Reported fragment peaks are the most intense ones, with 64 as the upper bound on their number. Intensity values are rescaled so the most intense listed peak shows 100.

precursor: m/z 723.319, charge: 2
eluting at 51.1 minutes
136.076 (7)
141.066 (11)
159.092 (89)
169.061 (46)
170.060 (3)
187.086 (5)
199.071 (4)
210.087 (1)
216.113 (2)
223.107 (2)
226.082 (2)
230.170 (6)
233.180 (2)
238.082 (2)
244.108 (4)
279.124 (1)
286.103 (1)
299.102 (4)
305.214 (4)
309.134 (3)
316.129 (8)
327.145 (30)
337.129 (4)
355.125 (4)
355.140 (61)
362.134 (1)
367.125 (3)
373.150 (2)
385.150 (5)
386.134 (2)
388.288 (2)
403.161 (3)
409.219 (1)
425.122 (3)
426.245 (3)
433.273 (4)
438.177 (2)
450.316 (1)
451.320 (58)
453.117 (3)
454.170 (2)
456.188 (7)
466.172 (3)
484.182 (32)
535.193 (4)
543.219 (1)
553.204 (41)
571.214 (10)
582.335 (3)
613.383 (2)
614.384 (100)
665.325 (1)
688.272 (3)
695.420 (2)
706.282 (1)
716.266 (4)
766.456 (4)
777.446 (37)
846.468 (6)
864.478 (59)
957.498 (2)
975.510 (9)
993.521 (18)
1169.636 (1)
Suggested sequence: (+42.01)-S(+79.97)GWESYYK(+304.21)
Posterior probability: 99%
Mods: acetylation on the N-terminus, phosphorylation on S1 and a TMTpro tag on K8
Share of listed intensity explained: 75%
Backbone bonds with an ion: 5 of 7
Protein match: X-ray repair cross-complementing protein 6 (XRCC6, P12956)
Species: Homo sapiens
Measured neutral mass: 1444.623 Da
Order taken from the database: S1-W3
Fragment matches:
136.076 → Y immonium
159.092 → W immonium
169.061 → b2-H3PO4+
216.113 → int(GW-CO)
244.108 → int(GW)
305.214 → intact tag
316.129 → int(WE)
355.140 → b3-H3PO4+
373.150 → int(GWE)
385.150 → int(WES-H2O)
403.161 → int(WES)
425.122 → a3+
451.320 → y1+
453.117 → b3+
484.182 → b4-H3PO4+
571.214 → b5-H3PO4+
614.384 → y2+
777.446 → y3+
846.468 → y4-H2O+
864.478 → y4+
975.510 → y5-H2O+
993.521 → y5+

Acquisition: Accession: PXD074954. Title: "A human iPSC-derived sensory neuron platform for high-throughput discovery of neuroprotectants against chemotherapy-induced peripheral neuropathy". The sample is from Homo sapiens. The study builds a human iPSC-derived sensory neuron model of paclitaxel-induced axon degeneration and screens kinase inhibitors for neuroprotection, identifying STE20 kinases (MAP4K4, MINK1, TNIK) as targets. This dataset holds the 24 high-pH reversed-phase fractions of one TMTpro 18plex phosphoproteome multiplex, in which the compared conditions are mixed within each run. Experimental condition: run type: fraction series; extract: Fe-NTA phosphopeptide enrichment; fraction: 11. Peptides were produced with trypsin as the protease. Setup: Orbitrap Ascend, HCD.